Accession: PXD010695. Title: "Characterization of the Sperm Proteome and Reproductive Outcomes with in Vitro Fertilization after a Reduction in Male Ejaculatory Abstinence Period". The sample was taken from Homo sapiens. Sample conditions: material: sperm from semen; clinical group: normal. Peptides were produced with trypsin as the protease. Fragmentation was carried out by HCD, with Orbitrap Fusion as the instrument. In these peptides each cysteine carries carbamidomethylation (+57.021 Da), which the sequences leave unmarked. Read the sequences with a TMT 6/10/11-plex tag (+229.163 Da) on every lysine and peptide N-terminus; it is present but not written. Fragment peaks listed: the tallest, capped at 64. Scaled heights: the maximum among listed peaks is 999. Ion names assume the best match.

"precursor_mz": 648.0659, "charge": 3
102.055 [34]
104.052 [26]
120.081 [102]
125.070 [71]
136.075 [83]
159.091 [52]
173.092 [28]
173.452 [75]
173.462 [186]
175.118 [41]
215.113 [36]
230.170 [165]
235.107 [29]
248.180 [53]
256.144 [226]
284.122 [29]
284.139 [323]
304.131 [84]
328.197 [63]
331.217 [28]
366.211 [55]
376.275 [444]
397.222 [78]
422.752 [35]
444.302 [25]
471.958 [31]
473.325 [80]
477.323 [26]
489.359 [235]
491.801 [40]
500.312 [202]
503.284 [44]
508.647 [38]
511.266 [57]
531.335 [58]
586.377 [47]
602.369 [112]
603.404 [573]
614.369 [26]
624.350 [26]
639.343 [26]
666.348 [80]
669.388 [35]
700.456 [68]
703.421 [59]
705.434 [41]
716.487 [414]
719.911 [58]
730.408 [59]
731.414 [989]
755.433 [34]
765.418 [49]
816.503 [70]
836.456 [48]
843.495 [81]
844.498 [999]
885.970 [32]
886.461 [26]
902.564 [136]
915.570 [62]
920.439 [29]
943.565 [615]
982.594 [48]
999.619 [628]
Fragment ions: 844.498 b6 | 731.414 b5 | 999.619 y6 | 943.565 b7 | 603.404 y3 | 376.275 y1 | 716.487 y4 | 284.139 internal-PW | 489.359 y2 | 256.144 internal-PW-CO | 500.312 y6²⁺ | 230.170 intact tag | 902.564 y5 | 602.369 b4 | 397.222 internal-PWL | 816.503 a6 | 915.570 a7 | 703.421 a5 | 531.335 b3 | 511.266 internal-PWLN | 159.091 imm(W) | 982.594 y6-NH3 | 586.377 y3-NH3 | 491.801 y6-NH3²⁺ | 102.055 imm(E) | 331.217 b1 | 624.350 internal-PWLNL | 444.302 b2
Assignment: TLSAELVPWLNLK
Confidence: 99%
Chemical formula: C86[13C]8H154N18[15N]2O23 | Precursor error: +2.8 ppm | Intensity explained: 78% | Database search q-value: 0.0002 | Residues whose order the peaks leave open: none